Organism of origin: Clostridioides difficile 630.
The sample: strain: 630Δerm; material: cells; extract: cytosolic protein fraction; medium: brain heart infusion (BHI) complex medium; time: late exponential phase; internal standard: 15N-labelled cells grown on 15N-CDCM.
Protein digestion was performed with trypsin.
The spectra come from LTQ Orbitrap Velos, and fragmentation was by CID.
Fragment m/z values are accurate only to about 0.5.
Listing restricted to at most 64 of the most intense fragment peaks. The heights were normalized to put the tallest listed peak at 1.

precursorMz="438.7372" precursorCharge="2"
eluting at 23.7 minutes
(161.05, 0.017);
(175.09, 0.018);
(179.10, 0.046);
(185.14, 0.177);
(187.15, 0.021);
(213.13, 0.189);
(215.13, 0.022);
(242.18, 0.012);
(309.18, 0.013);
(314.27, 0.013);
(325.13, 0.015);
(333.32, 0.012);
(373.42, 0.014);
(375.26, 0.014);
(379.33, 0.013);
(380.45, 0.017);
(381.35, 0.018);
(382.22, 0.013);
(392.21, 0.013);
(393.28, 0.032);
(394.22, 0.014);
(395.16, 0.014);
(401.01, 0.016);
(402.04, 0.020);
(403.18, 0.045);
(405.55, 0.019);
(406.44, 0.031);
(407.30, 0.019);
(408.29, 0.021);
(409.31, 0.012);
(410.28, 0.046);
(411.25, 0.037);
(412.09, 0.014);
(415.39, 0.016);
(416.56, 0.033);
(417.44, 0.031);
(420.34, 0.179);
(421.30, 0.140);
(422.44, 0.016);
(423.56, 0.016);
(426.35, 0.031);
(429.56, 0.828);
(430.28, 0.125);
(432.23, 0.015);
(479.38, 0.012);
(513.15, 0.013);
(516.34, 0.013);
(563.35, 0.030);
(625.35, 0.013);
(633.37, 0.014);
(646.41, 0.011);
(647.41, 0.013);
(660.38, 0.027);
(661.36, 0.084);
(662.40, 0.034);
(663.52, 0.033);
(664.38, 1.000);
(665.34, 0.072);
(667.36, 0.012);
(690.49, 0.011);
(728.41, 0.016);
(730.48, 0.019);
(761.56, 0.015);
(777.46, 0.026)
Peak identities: 185.14: a2, 213.13: b2, 429.56: p-H2O²⁺, 563.35: y5, 664.38: y6, 665.34: y6 13C, 777.46: y7
Peptide: VITN(+0.98)DVSK
Estimated confidence: probable
Mods: deamidation on N4
Chemical formula: C37H65N9O15
Calculated mass: 875.4600 Da
Mass error: -0.2 ppm
Explained intensity: 60%
Backbone bonds with an ion: 3 of 7
Protein match: Cell surface protein cwp19 (cwp19, Q183K2)
Location: 600-607
Protein's organism: Clostridioides difficile
Neutral mass: 875.460 Da